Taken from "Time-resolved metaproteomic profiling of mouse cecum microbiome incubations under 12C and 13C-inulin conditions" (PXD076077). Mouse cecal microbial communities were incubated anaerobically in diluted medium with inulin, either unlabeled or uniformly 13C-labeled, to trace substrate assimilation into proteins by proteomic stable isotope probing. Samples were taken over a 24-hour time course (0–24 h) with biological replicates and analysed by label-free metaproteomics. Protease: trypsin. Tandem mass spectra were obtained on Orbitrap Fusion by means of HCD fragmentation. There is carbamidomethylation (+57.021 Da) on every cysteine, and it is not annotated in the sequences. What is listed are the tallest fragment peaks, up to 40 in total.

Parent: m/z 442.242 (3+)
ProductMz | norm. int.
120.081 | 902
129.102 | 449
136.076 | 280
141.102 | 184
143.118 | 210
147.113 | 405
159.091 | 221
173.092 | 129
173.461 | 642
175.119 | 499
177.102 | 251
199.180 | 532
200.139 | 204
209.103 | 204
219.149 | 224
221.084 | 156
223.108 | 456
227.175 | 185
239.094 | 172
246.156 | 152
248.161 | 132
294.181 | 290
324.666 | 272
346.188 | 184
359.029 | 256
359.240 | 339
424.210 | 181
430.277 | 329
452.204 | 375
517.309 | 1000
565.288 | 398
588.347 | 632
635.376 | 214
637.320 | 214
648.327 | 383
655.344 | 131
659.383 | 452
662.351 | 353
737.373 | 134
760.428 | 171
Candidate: HAGWLTAAAALSR
P(correct): 99%
Mods: none
Theoretical neutral mass: 1323.7048 Da
Explained intensity: 38%
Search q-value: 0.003
Residues the ladder does not order: H1-A2, G3-W4, A9-S12
Explained peaks: 159.091 is imm. W, 175.119 is y1, 209.103 is b2, 324.666 is b6-H2O^2, 424.210 is a4, 452.204 is b4, 517.309 is y5, 565.288 is b5, 588.347 is y6, 648.327 is b6-H2O, 659.383 is y7, 737.373 is b7, 760.428 is y8